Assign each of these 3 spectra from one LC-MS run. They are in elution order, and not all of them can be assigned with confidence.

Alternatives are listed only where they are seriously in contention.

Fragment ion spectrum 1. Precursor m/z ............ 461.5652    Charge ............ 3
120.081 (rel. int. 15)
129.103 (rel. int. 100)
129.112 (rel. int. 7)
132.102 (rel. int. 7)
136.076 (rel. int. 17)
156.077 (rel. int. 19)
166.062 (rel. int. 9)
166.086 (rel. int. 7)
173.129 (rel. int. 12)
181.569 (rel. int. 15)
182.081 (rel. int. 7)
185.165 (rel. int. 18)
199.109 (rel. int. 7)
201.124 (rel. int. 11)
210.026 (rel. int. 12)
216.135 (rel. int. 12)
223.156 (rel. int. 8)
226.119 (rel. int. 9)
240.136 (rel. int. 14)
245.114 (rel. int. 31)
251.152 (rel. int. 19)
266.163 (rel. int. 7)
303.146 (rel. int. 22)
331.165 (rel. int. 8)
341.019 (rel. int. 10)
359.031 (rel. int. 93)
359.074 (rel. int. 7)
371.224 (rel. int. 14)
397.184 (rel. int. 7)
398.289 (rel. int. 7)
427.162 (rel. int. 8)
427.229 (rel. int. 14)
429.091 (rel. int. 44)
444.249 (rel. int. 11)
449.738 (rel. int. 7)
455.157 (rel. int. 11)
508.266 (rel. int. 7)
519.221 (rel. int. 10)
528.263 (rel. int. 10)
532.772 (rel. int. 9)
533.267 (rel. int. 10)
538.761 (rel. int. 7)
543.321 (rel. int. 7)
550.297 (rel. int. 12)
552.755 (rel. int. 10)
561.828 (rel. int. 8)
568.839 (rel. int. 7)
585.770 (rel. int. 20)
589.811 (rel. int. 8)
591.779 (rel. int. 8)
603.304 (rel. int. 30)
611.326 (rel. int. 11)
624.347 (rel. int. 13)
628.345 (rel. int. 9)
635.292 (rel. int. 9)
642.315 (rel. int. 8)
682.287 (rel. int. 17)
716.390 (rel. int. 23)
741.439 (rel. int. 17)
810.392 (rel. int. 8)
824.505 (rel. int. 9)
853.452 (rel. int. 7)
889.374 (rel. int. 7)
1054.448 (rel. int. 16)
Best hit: VIDSDHLGHRAY (prob. 0.99)
Formula: C60H91N19O19 | Calculated mass: 1381.6739 Da | Matched intensity: 16% | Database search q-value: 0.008 | Source protein: Bifunctional coenzyme A synthase (COASY, Q13057)
Peak assignments:
120.081 (rel. int. 15) n/a
129.103 (rel. int. 100) n/a
129.112 (rel. int. 7) n/a
132.102 (rel. int. 7) n/a
136.076 (rel. int. 17) imm. Y
156.077 (rel. int. 19) n/a
166.062 (rel. int. 9) n/a
166.086 (rel. int. 7) n/a
173.129 (rel. int. 12) n/a
181.569 (rel. int. 15) n/a
182.081 (rel. int. 7) y1
185.165 (rel. int. 18) a2
199.109 (rel. int. 7) n/a
201.124 (rel. int. 11) n/a
210.026 (rel. int. 12) n/a
216.135 (rel. int. 12) n/a
223.156 (rel. int. 8) n/a
226.119 (rel. int. 9) n/a
240.136 (rel. int. 14) n/a
245.114 (rel. int. 31) n/a
251.152 (rel. int. 19) n/a
266.163 (rel. int. 7) n/a
303.146 (rel. int. 22) n/a
331.165 (rel. int. 8) n/a
341.019 (rel. int. 10) n/a
359.031 (rel. int. 93) n/a
359.074 (rel. int. 7) n/a
371.224 (rel. int. 14) n/a
397.184 (rel. int. 7) n/a
398.289 (rel. int. 7) n/a
427.162 (rel. int. 8) n/a
427.229 (rel. int. 14) y7^2
429.091 (rel. int. 44) n/a
444.249 (rel. int. 11) n/a
449.738 (rel. int. 7) n/a
455.157 (rel. int. 11) n/a
508.266 (rel. int. 7) n/a
519.221 (rel. int. 10) n/a
528.263 (rel. int. 10) y9^2
532.772 (rel. int. 9) n/a
533.267 (rel. int. 10) n/a
538.761 (rel. int. 7) n/a
543.321 (rel. int. 7) n/a
550.297 (rel. int. 12) n/a
552.755 (rel. int. 10) n/a
561.828 (rel. int. 8) n/a
568.839 (rel. int. 7) n/a
585.770 (rel. int. 20) y10^2
589.811 (rel. int. 8) n/a
591.779 (rel. int. 8) n/a
603.304 (rel. int. 30) y5
611.326 (rel. int. 11) n/a
624.347 (rel. int. 13) n/a
628.345 (rel. int. 9) n/a
635.292 (rel. int. 9) n/a
642.315 (rel. int. 8) y11^2
682.287 (rel. int. 17) n/a
716.390 (rel. int. 23) y6
741.439 (rel. int. 17) n/a
810.392 (rel. int. 8) n/a
824.505 (rel. int. 9) n/a
853.452 (rel. int. 7) y7
889.374 (rel. int. 7) n/a
1054.448 (rel. int. 16) n/a

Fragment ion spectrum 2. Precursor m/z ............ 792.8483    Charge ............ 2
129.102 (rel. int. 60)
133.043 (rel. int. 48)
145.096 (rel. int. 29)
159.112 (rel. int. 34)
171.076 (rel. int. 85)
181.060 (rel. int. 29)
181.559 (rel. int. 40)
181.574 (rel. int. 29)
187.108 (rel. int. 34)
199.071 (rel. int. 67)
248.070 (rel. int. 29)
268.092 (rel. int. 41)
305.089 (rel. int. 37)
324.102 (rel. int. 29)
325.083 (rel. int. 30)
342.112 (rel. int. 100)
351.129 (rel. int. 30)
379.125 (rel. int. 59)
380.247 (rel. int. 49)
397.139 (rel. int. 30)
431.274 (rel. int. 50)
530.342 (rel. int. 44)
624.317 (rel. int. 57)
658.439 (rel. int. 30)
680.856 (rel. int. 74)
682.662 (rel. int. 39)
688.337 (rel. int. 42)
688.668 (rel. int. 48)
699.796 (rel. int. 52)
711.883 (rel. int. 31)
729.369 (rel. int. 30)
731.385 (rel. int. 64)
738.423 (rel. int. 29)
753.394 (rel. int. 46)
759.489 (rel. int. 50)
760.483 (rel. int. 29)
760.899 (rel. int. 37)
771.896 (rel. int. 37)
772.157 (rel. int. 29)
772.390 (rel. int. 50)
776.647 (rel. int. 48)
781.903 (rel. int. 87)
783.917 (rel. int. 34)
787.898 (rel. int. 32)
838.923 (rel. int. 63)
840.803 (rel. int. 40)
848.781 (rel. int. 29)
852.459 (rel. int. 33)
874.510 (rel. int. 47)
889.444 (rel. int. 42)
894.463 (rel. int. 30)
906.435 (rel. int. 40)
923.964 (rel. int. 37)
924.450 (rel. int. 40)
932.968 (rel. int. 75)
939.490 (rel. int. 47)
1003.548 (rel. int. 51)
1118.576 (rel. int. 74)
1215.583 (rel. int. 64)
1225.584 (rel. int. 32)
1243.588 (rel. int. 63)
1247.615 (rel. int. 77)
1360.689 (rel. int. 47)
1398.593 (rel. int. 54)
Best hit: VSPVRNQASC(+57.02)GSC(+57.02)Y (prob. 0.75)
Peak assignments:
129.102 (rel. int. 60) n/a
133.043 (rel. int. 48) imm. C(cam)
145.096 (rel. int. 29) n/a
159.112 (rel. int. 34) a2
171.076 (rel. int. 85) n/a
181.060 (rel. int. 29) n/a
181.559 (rel. int. 40) n/a
181.574 (rel. int. 29) n/a
187.108 (rel. int. 34) b2
199.071 (rel. int. 67) n/a
248.070 (rel. int. 29) n/a
268.092 (rel. int. 41) n/a
305.089 (rel. int. 37) n/a
324.102 (rel. int. 29) y2-H2O
325.083 (rel. int. 30) n/a
342.112 (rel. int. 100) y2
351.129 (rel. int. 30) n/a
379.125 (rel. int. 59) n/a
380.247 (rel. int. 49) n/a
397.139 (rel. int. 30) n/a
431.274 (rel. int. 50) n/a
530.342 (rel. int. 44) n/a
624.317 (rel. int. 57) n/a
658.439 (rel. int. 30) n/a
680.856 (rel. int. 74) n/a
682.662 (rel. int. 39) n/a
688.337 (rel. int. 42) n/a
688.668 (rel. int. 48) n/a
699.796 (rel. int. 52) y12^2
711.883 (rel. int. 31) n/a
729.369 (rel. int. 30) n/a
731.385 (rel. int. 64) n/a
738.423 (rel. int. 29) n/a
753.394 (rel. int. 46) n/a
759.489 (rel. int. 50) n/a
760.483 (rel. int. 29) n/a
760.899 (rel. int. 37) n/a
771.896 (rel. int. 37) n/a
772.157 (rel. int. 29) n/a
772.390 (rel. int. 50) n/a
776.647 (rel. int. 48) n/a
781.903 (rel. int. 87) n/a
783.917 (rel. int. 34) n/a
787.898 (rel. int. 32) n/a
838.923 (rel. int. 63) n/a
840.803 (rel. int. 40) n/a
848.781 (rel. int. 29) n/a
852.459 (rel. int. 33) b8
874.510 (rel. int. 47) n/a
889.444 (rel. int. 42) n/a
894.463 (rel. int. 30) n/a
906.435 (rel. int. 40) n/a
923.964 (rel. int. 37) n/a
924.450 (rel. int. 40) n/a
932.968 (rel. int. 75) n/a
939.490 (rel. int. 47) b9
1003.548 (rel. int. 51) n/a
1118.576 (rel. int. 74) n/a
1215.583 (rel. int. 64) a12
1225.584 (rel. int. 32) b12-H2O
1243.588 (rel. int. 63) b12
1247.615 (rel. int. 77) n/a
1360.689 (rel. int. 47) n/a
1398.593 (rel. int. 54) y12

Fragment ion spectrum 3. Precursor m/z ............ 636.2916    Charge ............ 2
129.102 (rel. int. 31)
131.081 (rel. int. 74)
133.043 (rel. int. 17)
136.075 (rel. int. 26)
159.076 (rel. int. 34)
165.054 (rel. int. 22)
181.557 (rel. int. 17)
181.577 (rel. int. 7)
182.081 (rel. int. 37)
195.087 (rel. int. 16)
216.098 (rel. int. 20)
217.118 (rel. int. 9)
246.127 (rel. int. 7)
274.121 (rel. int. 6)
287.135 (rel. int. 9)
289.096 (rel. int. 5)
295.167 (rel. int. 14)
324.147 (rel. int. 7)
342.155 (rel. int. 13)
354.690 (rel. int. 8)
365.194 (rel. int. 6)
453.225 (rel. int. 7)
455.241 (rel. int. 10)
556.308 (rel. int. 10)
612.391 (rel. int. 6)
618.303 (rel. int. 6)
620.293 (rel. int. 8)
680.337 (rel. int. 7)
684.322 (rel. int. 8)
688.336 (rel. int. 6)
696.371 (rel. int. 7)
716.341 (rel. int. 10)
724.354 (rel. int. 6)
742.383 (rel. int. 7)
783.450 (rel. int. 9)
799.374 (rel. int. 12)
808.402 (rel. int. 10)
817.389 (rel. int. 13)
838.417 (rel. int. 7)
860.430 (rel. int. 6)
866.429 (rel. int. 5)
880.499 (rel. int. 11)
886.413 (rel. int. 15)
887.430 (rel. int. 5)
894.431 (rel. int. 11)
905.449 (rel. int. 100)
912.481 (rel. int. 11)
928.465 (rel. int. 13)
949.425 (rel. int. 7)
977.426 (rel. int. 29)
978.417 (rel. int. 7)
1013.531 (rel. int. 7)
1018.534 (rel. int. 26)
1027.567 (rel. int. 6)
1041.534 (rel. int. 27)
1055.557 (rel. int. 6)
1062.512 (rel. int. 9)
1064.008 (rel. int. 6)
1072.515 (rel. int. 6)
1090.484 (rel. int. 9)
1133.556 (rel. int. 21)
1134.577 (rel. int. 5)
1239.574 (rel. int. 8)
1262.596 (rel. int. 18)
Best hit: KLAGDAC(+57.02)TC(+57.02)LY (prob. 0.95)
Formula: C53H86N14O18S2 | Calculated mass: 1270.5686 Da | Matched intensity: 21% | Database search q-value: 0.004 | Source protein: Superkiller complex protein 3 (SKIC3, Q6PGP7)
Peak assignments:
129.102 (rel. int. 31) n/a
131.081 (rel. int. 74) n/a
133.043 (rel. int. 17) imm. C(cam)
136.075 (rel. int. 26) imm. Y
159.076 (rel. int. 34) n/a
165.054 (rel. int. 22) n/a
181.557 (rel. int. 17) n/a
181.577 (rel. int. 7) n/a
182.081 (rel. int. 37) y1
195.087 (rel. int. 16) n/a
216.098 (rel. int. 20) n/a
217.118 (rel. int. 9) n/a
246.127 (rel. int. 7) n/a
274.121 (rel. int. 6) n/a
287.135 (rel. int. 9) n/a
289.096 (rel. int. 5) n/a
295.167 (rel. int. 14) y2
324.147 (rel. int. 7) n/a
342.155 (rel. int. 13) n/a
354.690 (rel. int. 8) n/a
365.194 (rel. int. 6) n/a
453.225 (rel. int. 7) n/a
455.241 (rel. int. 10) n/a
556.308 (rel. int. 10) b6
612.391 (rel. int. 6) n/a
618.303 (rel. int. 6) n/a
620.293 (rel. int. 8) n/a
680.337 (rel. int. 7) n/a
684.322 (rel. int. 8) n/a
688.336 (rel. int. 6) n/a
696.371 (rel. int. 7) n/a
716.341 (rel. int. 10) b7
724.354 (rel. int. 6) n/a
742.383 (rel. int. 7) n/a
783.450 (rel. int. 9) n/a
799.374 (rel. int. 12) b8-H2O
808.402 (rel. int. 10) n/a
817.389 (rel. int. 13) b8
838.417 (rel. int. 7) n/a
860.430 (rel. int. 6) n/a
866.429 (rel. int. 5) n/a
880.499 (rel. int. 11) n/a
886.413 (rel. int. 15) n/a
887.430 (rel. int. 5) n/a
894.431 (rel. int. 11) n/a
905.449 (rel. int. 100) n/a
912.481 (rel. int. 11) n/a
928.465 (rel. int. 13) n/a
949.425 (rel. int. 7) a9
977.426 (rel. int. 29) b9
978.417 (rel. int. 7) n/a
1013.531 (rel. int. 7) n/a
1018.534 (rel. int. 26) n/a
1027.567 (rel. int. 6) n/a
1041.534 (rel. int. 27) n/a
1055.557 (rel. int. 6) n/a
1062.512 (rel. int. 9) a10
1064.008 (rel. int. 6) n/a
1072.515 (rel. int. 6) n/a
1090.484 (rel. int. 9) b10
1133.556 (rel. int. 21) n/a
1134.577 (rel. int. 5) n/a
1239.574 (rel. int. 8) n/a
1262.596 (rel. int. 18) n/a
Another precursor seems to contribute: SAGAIC(+57.02)QHGGLTKEDLPQRPSSAY (4+, m/z 636.56): b2 159.076, b3 216.098, b4 287.135, y6 680.337, y8 905.449, y9 1018.534, y10 1133.556, y11 1262.596

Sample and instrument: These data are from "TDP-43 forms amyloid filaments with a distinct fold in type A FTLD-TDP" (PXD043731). Source organism: Homo sapiens. Protein digestion was performed with chymotrypsin. Mass spectrometer Orbitrap Eclipse, fragmentation HCD.